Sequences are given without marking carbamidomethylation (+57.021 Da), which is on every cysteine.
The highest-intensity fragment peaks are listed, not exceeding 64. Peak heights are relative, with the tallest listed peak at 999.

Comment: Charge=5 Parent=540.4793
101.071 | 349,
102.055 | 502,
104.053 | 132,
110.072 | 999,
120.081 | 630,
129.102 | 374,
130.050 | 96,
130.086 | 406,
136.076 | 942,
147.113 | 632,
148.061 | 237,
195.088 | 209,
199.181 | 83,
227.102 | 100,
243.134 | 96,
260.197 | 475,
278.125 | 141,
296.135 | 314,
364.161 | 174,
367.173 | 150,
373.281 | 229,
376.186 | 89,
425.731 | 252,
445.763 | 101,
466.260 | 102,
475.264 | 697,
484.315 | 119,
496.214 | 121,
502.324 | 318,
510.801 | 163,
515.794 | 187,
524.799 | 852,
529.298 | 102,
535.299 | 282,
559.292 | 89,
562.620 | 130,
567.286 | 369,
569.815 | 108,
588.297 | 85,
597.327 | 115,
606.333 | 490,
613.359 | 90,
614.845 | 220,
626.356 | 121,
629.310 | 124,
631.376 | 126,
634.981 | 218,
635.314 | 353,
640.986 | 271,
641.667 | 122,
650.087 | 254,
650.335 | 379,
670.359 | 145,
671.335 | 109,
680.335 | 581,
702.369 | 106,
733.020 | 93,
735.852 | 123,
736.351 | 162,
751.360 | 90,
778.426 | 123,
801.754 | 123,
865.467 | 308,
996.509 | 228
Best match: TGHAEVVRVVYQPEHMSFEELLK
ID confidence: confident, 99%
Molecular formula: C121H188N32O36S; Theoretical neutral mass: 2697.3585 Da; Intensity explained: 77%; Cleavages seen: 16 of 22; Protein: Mitochondrial peptide methionine sulfoxide reductase (MSRA, Q9UJ68); Location: 113-135; Residues the ladder does not order: T1-H3, V6-R8, P13-E14, F18-E19
Peak labels:
101.071 | 349 = imm(Q),
102.055 | 502 = imm(E),
104.053 | 132 = imm(M),
110.072 | 999 = imm(H),
120.081 | 630 = imm(F),
129.102 | 374 = y1-H2O,
130.050 | 96 = n/a,
130.086 | 406 = y1-NH3,
136.076 | 942 = imm(Y),
147.113 | 632 = y1,
148.061 | 237 = n/a,
195.088 | 209 = int(GH),
199.181 | 83 = n/a,
227.102 | 100 = int(PE),
243.134 | 96 = int(EL),
260.197 | 475 = y2,
278.125 | 141 = b3-H2O,
296.135 | 314 = b3,
364.161 | 174 = int(PEH),
367.173 | 150 = b4,
373.281 | 229 = y3,
376.186 | 89 = n/a,
425.731 | 252 = b8^2+,
445.763 | 101 = n/a,
466.260 | 102 = b9-H2O^2+,
475.264 | 697 = b9^2+,
484.315 | 119 = y4-H2O,
496.214 | 121 = b5,
502.324 | 318 = y4,
510.801 | 163 = n/a,
515.794 | 187 = b10-H2O^2+,
524.799 | 852 = b10^2+,
529.298 | 102 = n/a,
535.299 | 282 = n/a,
559.292 | 89 = n/a,
562.620 | 130 = n/a,
567.286 | 369 = y9^2+,
569.815 | 108 = n/a,
588.297 | 85 = n/a,
597.327 | 115 = b11-H2O^2+,
606.333 | 490 = b11^2+,
613.359 | 90 = y5-H2O,
614.845 | 220 = n/a,
626.356 | 121 = n/a,
629.310 | 124 = n/a,
631.376 | 126 = n/a,
634.981 | 218 = n/a,
635.314 | 353 = n/a,
640.986 | 271 = b17^3+,
641.667 | 122 = n/a,
650.087 | 254 = n/a,
650.335 | 379 = n/a,
670.359 | 145 = b12^2+,
671.335 | 109 = y11-H2O^2+,
680.335 | 581 = y11^2+,
702.369 | 106 = n/a,
733.020 | 93 = b19^3+,
735.852 | 123 = y12-NH3^2+,
736.351 | 162 = y12-NH3^2+ M+1,
751.360 | 90 = n/a,
778.426 | 123 = n/a,
801.754 | 123 = y20^3+,
865.467 | 308 = y7,
996.509 | 228 = y8

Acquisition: The origin of the sample is Homo sapiens. The sample: method: Q Exactive, LC-MS/MS. The protease here was trypsin. Frag. method: HCD.